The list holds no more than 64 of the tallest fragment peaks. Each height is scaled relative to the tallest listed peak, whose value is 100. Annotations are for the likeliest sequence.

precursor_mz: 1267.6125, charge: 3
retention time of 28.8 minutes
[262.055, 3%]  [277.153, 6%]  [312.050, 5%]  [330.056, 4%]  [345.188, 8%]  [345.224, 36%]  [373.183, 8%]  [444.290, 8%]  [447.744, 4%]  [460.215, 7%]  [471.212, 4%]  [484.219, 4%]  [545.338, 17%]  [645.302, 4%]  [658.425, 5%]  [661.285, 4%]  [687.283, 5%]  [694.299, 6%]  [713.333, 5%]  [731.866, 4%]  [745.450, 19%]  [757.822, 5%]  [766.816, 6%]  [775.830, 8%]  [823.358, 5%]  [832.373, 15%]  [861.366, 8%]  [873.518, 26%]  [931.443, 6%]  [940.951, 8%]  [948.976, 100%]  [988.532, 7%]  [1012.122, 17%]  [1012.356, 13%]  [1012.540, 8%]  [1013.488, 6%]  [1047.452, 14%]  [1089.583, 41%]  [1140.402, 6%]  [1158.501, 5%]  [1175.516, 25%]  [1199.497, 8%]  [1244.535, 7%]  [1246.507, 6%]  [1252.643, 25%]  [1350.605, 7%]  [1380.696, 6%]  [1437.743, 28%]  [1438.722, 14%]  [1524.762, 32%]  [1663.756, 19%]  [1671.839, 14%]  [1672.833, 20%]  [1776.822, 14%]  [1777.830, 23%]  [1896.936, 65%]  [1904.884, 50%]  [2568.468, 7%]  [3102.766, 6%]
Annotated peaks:
345.224  y3 +GLR
444.290  y4 +V
545.338  y5 +T
658.425  y6 +L
745.450  y7 +S
873.518  y8 +Q
988.532  y9 +D
1089.583  y10 +T
1252.643  y11 +Y
1380.696  y12 +Q
1437.743  y13 +G
1524.762  y14 +S
1671.839  y15 +F
1896.936  y18 +PGA
948.976  y18++
277.153  b2 +YL
861.366  b8
1047.452  b9 +W
1175.516  b10 +Q
775.830  b15++
1663.756  b16 +L
832.373  b16++
1776.822  b17 +L
1904.884  b18 +Q
1158.501  b10-NH3
1244.535  b11-H2O
766.816  b15-H2O++
823.358  b16-H2O++
460.215  internal PGAFS
1672.833  y15 isotope
1777.830  b17 isotope
Proposed peptide: YLTGSDHSWQSSGSGLLQPGAFSGQYTDQSLTVGLR
Assignment confidence: very high
Precursor error: +2.1 ppm | Matched intensity: 78% | Taxon: Caulobacter vibrioides | Observed mass: 3799.816 Da | Order not fixed by the main ion series: Y1-L2, T3-S8, S11-G15, P19-A21, G34-R36

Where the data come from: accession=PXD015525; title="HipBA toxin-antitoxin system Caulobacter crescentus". Organism: Caulobacter vibrioides NA1000. The sample: strain: NA1000; material: cells; genotype: wild type; time: exponential phase; medium: PYE; extract: SCX fraction, IMAC phosphopeptide enrichment. The protease used was trypsin. Mass spectrometer Q Exactive, fragmentation HCD.